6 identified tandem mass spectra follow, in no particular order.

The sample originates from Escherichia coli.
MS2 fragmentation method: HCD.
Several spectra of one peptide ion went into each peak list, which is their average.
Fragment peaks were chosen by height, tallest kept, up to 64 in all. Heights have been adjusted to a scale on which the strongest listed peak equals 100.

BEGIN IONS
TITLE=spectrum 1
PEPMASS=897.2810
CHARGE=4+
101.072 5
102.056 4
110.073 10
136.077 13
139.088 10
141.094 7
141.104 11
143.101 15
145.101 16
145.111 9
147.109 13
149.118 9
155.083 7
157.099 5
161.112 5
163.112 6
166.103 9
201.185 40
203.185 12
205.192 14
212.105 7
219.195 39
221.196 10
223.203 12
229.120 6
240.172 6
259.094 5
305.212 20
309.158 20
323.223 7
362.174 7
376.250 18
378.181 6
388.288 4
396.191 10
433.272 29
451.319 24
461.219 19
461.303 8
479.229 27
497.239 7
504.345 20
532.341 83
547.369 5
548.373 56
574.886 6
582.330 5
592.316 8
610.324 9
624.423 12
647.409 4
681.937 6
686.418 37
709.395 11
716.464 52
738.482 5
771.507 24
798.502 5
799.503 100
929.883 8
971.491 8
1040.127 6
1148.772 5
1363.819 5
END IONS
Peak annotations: y(1) at 451.319, y(2) at 548.373, y(4) at 716.464, y(5) at 1148.772, y(5)(2+) at 574.886, y(6)(2+) at 624.423, y(7)(2+) at 681.937, y(8)(2+) at 738.482, y(13)(2+) at 1040.127, y(20)(3+) at 929.883, b(1) at 376.250, b(2) at 433.272, b(3) at 532.341, b(5) at 686.418, b(6) at 799.503, a(3) at 504.345, a(6) at 771.507, int. PG at 155.083, int. GV at 157.099, int. PN at 212.105, int. VE at 229.120, int. PPN at 309.158, int. VFD at 362.174, int. PPNS at 396.191, int. PPNST at 497.239, int. PPNSTL at 610.324, int. DVK(itraq8) at 647.409, immonium E at 102.056, whole tag at 305.212
Call: (itraq8)-AGVPGIPPNSTLVFDVELLDVK(itraq8)PAPK(itraq8)
Confidence: 99%
Also possible: n/a
Formula: C145[13C]21H273N38[15N]3O45
Backbone bonds with an ion: 13 of 25
Protein's organism: Escherichia coli

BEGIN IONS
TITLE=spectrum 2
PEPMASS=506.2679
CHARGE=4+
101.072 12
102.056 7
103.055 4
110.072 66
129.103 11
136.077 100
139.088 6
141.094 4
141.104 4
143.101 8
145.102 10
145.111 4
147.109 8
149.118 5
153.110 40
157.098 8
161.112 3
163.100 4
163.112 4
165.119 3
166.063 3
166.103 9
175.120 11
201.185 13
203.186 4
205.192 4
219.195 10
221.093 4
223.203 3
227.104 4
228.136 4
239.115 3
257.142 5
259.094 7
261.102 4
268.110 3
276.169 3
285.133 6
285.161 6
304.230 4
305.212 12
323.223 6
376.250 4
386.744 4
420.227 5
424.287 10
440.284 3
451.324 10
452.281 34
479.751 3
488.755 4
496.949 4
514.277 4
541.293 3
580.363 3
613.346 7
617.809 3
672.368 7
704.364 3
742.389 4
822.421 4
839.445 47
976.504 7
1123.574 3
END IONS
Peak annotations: y(1) at 175.120, y(2) at 276.169, y(4) at 514.277, y(5) at 613.346, y(6) at 742.389, y(7) at 839.445, y(7)(2+) at 420.227, y(8) at 976.504, y(8)(2+) at 488.755, y(9) at 1123.574, y(12)(2+) at 704.364, b(1) at 452.281, b(3) at 672.368, y(7)-NH3 at 822.421, y(8)-H2O(2+) at 479.751, y(10)-NH3(2+) at 617.809, a(1) at 424.287, int. GV-CO at 129.103, int. GV at 157.098, int. YG at 221.093, int. PE at 227.104, int. VQ at 228.136, int. TH at 239.115, int. FH-CO at 257.142, int. FH at 285.133, int. GVQ at 285.161, immonium Q at 101.072, immonium E at 102.056, immonium H at 110.072, immonium Y at 136.077, whole tag at 305.212
Call: (itraq8)-FYGVQFHPEVTHTR
Confidence: 99%
Also possible: n/a
Formula: C87[13C]7H136N25[15N]O24
Backbone bonds with an ion: 11 of 13
Protein's organism: Escherichia coli

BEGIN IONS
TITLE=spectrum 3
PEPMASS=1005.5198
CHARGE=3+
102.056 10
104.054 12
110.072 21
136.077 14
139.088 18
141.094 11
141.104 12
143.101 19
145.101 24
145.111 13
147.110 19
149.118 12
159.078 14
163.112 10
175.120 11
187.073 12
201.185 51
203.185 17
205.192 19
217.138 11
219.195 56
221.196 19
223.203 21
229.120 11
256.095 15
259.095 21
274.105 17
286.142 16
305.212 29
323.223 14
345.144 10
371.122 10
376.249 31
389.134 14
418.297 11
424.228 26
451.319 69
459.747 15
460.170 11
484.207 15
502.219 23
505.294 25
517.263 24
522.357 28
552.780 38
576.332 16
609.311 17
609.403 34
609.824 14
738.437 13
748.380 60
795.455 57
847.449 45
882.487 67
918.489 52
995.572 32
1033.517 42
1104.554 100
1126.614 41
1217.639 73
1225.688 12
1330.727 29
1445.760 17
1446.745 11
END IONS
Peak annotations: y(1) at 451.319, y(2) at 522.357, y(4) at 738.437, y(5) at 795.455, y(6) at 882.487, y(7) at 995.572, y(8) at 1126.614, y(9) at 1225.688, b(1) at 376.249, b(2) at 505.294, b(3) at 576.332, b(5) at 748.380, b(6) at 847.449, b(7) at 918.489, b(8) at 1033.517, b(9) at 1104.554, b(10) at 1217.639, b(11) at 1330.727, b(12) at 1445.760, int. GT at 159.078, int. AN(deam) at 187.073, int. LD at 229.120, int. DGT-H2O at 256.095, int. DGT at 274.105, int. DVA at 286.142, int. GTDA at 345.144, int. DGTD at 389.134, immonium E at 102.056, immonium M at 104.054, whole tag at 305.212, b(12)+i at 1446.745
Call: (itraq8)-AEAGDVAN(deam)AILDGTDAVMLSGESAK(itraq8)
Confidence: 99%
Also possible: n/a
Formula: C113[13C]14H212N32[15N]2O47S
Backbone bonds with an ion: 19 of 24
Protein's organism: Escherichia coli

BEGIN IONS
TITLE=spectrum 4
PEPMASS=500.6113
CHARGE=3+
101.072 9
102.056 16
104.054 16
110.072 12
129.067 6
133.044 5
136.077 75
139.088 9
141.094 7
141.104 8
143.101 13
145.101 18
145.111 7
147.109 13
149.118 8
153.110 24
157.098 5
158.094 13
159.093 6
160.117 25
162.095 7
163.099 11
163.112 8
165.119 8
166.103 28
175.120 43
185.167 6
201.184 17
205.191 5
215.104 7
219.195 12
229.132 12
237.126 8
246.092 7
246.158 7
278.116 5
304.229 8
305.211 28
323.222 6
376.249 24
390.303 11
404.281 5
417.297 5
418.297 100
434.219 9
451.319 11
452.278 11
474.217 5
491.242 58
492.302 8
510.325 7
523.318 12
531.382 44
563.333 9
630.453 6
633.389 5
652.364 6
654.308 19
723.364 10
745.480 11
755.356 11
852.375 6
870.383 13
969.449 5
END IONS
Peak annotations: y(1) at 175.120, y(2) at 246.158, y(4) at 434.219, y(5) at 491.242, y(6) at 654.308, y(7) at 755.356, y(8) at 870.383, y(9) at 969.449, b(1) at 418.297, b(2) at 531.382, b(3) at 630.453, b(4) at 745.480, y(1)-NH3 at 158.094, y(2)-NH3 at 229.132, y(5)-NH3 at 474.217, y(8)-H2O at 852.375, a(1) at 390.303, int. VD at 215.104, int. GGM at 246.092, int. YGG at 278.116, immonium M at 104.054, immonium Y at 136.077, whole tag at 305.211
Call: (itraq8)-IIVDTYGGMAR
Confidence: 99%
Also possible: n/a
Formula: C59[13C]7H110N17[15N]O19S
Backbone bonds with an ion: 9 of 10
Protein's organism: Escherichia coli

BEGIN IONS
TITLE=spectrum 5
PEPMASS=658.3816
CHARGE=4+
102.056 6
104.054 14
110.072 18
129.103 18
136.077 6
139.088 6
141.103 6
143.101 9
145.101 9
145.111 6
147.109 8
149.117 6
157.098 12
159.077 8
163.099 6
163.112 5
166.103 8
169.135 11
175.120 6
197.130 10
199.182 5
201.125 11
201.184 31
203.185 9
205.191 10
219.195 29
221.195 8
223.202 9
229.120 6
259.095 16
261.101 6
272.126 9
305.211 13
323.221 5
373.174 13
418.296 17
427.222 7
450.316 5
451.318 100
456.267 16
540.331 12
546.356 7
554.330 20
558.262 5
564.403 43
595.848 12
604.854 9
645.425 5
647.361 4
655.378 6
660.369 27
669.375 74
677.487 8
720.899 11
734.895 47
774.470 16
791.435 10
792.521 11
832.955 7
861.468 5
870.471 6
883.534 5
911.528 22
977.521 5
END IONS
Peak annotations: y(1) at 451.318, y(2) at 564.403, y(3) at 677.487, y(4) at 792.521, b(1) at 418.296, b(2) at 546.356, b(3) at 645.425, b(4) at 774.470, b(5) at 911.528, b(5)(2+) at 456.267, b(7)(2+) at 554.330, b(8)(2+) at 604.854, b(9)(2+) at 669.375, b(10)(2+) at 734.895, b(11)(2+) at 791.435, b(13)(2+) at 870.471, b(15)(2+) at 977.521, b(8)-H2O(2+) at 595.848, b(9)-H2O(2+) at 660.369, b(12)-H2O(2+) at 832.955, b(13)-H2O(2+) at 861.468, a(5) at 883.534, int. GV-CO at 129.103, int. GV at 157.098, int. TG at 159.077, int. PV-CO at 169.135, int. PV at 197.130, int. VT at 201.125, int. VE at 229.120, int. GVD at 272.126, int. TGVD at 373.174, int. PVTE at 427.222, int. PVTEM at 558.262, immonium E at 102.056, immonium M at 104.054, immonium H at 110.072, whole tag at 305.211
Call: (itraq8)-IQVEHPVTEMITGVDLIK(itraq8)
Confidence: 99%
Also possible: n/a
Formula: C104[13C]14H200N28[15N]2O34S
Backbone bonds with an ion: 15 of 17
Protein's organism: Escherichia coli

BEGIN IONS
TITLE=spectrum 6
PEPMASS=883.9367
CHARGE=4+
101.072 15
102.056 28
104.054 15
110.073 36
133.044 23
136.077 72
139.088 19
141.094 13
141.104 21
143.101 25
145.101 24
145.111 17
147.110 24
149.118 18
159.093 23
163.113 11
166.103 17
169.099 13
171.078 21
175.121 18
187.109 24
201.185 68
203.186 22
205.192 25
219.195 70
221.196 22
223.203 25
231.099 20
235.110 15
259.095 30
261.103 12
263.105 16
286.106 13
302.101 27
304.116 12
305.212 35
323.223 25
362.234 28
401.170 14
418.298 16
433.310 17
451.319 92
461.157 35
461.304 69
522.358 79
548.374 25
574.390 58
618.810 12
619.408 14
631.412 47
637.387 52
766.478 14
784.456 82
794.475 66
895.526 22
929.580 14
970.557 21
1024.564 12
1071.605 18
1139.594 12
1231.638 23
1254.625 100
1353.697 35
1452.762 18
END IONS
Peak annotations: y(1) at 451.319, y(2) at 522.358, y(3) at 637.387, y(4) at 784.456, y(6) at 970.557, y(7) at 1071.605, y(8) at 1231.638, b(1) at 362.234, b(2) at 461.304, b(3) at 574.390, b(4) at 631.412, b(5) at 794.475, b(6) at 895.526, b(7) at 1024.564, b(8) at 1139.594, b(9) at 1254.625, b(10) at 1353.697, b(11) at 1452.762, a(2) at 433.310, a(5) at 766.478, int. VS-H2O at 169.099, int. VS at 187.109, int. TE at 231.099, int. DF-CO at 235.110, int. DF at 263.105, int. STD-H2O at 286.106, int. STD at 304.116, int. TEDD at 461.157, immonium E at 102.056, immonium C(cam) at 133.044, immonium Y at 136.077, whole tag at 305.212
Call: (itraq8)-GVLGYTEDDVVSTDFNGEVC(cam)TSVFDAK(itraq8)
Confidence: 99%
Also possible: n/a
Formula: C140[13C]14H238N36[15N]2O54S
Backbone bonds with an ion: 18 of 26
Protein's organism: Escherichia coli